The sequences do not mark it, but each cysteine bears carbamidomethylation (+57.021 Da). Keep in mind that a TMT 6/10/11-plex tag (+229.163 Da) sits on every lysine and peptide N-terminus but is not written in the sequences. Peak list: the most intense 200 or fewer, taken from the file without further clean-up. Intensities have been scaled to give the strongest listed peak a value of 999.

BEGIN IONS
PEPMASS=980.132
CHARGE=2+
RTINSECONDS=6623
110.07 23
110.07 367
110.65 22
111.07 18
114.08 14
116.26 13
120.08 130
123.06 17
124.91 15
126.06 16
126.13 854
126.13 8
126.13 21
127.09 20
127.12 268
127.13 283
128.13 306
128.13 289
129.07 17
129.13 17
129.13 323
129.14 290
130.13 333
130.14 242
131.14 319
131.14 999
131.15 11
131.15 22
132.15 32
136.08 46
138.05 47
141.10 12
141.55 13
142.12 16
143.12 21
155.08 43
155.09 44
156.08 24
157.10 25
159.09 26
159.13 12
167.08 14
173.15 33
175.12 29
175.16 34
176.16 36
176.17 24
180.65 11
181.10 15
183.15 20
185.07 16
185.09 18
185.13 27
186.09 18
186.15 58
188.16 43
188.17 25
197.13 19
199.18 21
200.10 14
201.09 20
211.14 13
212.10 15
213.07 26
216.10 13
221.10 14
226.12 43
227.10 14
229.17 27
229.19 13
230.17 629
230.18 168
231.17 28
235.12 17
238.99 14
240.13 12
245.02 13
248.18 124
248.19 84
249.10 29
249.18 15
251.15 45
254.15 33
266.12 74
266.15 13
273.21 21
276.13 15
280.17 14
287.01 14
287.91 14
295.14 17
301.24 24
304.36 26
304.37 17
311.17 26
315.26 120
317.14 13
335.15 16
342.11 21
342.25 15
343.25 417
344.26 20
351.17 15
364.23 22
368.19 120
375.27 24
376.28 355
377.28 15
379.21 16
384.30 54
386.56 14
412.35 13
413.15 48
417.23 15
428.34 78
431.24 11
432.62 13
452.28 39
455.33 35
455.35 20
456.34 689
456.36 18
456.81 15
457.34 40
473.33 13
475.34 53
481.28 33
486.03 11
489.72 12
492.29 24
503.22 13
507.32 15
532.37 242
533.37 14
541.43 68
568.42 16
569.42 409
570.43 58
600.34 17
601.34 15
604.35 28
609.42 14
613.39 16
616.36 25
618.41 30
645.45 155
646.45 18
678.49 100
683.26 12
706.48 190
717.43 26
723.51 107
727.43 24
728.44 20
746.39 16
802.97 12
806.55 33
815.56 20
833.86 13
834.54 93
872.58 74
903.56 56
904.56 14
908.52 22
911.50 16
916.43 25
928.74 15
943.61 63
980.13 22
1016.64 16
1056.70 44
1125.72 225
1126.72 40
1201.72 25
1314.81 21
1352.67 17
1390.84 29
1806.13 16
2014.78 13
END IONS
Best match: LLIHQS[Dehydrated]LAGGIIGVK 0.90
Modified residues: dehydration on S6 | Theoretical neutral mass: 1958.2446 Da | Explained intensity: 77% | Cleavages seen: 14 of 14 | Taxon: Homo sapiens | Observed mass: 1958.249 Da
Explained peaks:
tag reporter	131.14
tag reporter	126.13
b2	456.34
intact tag	230.17
b1	343.25
b3	569.42
H immonium	110.07
y1	376.28
tag reporter	130.13
tag reporter	129.13
tag reporter	131.14
tag reporter	128.13
tag reporter	129.14
tag reporter	128.13
tag reporter	127.13
tag reporter	127.12
y3	532.37
tag reporter	130.14
y10	1125.72
b4	706.48
y4	645.45
a1	315.26
a4	678.49
b5	834.54
a2	428.34
int HQ	266.12
y7	872.58
a3	541.43
y8	943.61
b3 isotope	570.43
b6	903.56
y2	475.34
int IH	251.15
y9	1056.70
y10 isotope	1126.72
b2 isotope	457.34
int S[Dehydrated]LA	254.15
a5	806.55
tag reporter isotope	132.15
y12	1390.84
intact tag isotope	231.17
int LA	185.13
int QS[Dehydrated]L	311.17
b10	1201.72
int GV	157.10
int LIHQ	492.29
int LIH	364.23
tag reporter	131.15
prec++	980.13
b11	1314.81
tag reporter	126.13
b1 isotope	344.26
y6	815.56
y4 isotope	646.45
H immonium isotope	111.07
int AGG	186.09
tag reporter	129.13
int AG	129.07
int HQS[Dehydrated]	335.15
int IHQ	379.21
b7	1016.64
y1 isotope	377.28
b6 isotope	904.56
y3 isotope	533.37
int HQS[Dehydrated]-H2O	317.14
tag reporter	131.15
tag reporter	126.13

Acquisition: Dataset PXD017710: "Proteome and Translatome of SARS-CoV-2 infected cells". Taxon: Homo sapiens. Recorded for this sample: run type: fraction series; material: cells; fraction: 8. Cleaved with trypsin. MS/MS on Q Exactive HF, fragmentation by HCD.